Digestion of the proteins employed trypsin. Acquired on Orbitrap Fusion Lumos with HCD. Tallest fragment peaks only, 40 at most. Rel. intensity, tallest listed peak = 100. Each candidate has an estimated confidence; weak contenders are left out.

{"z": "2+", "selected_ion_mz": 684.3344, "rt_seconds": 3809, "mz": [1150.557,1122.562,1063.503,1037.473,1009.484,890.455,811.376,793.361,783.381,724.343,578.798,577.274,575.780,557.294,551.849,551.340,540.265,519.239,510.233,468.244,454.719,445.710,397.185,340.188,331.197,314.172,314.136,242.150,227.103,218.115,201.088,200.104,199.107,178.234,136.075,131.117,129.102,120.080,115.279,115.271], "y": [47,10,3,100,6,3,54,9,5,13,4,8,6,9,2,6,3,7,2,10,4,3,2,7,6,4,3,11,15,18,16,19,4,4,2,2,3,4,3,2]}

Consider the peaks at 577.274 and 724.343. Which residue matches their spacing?
The match is phenylalanine (F): gap 147.069, residue mass 147.068.

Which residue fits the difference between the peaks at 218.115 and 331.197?
That is a gap of 113.082, so it matches leucine or isoleucine (L/I) (residue mass 113.084).

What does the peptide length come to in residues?
Length: 12 residues.

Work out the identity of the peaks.
immonium F 120.080
PE-CO internal 199.107
y2-H2O 200.104
y2-NH3 201.088
y2 218.115
PE internal 227.103
LQ internal 242.150
SPE internal 314.136
y3-NH3 314.172
y3 331.197
PEL internal 340.188
b7-H2O^2 397.185
b8-H2O^2 445.710
b8^2 454.719
PELQ internal 468.244
b9-H2O^2 510.233
b9^2 519.239
y5-NH3 540.265
y5 557.294
b10^2 575.780
b5 577.274
b6 724.343
a7 783.381
b7-H2O 793.361
b7 811.376
b9 1037.473
a10 1122.562
b10 1150.557

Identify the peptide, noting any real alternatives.
RFGSEFSPELQA
Estimated confidence: 99%

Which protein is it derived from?
Hemoglobin fetal subunit beta (P02081, Bos taurus), residues 116 to 127.

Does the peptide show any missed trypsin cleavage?
1 found, after R1.

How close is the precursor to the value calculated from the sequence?
m/z calculated: 684.3331. Resulting error: +1.8 ppm.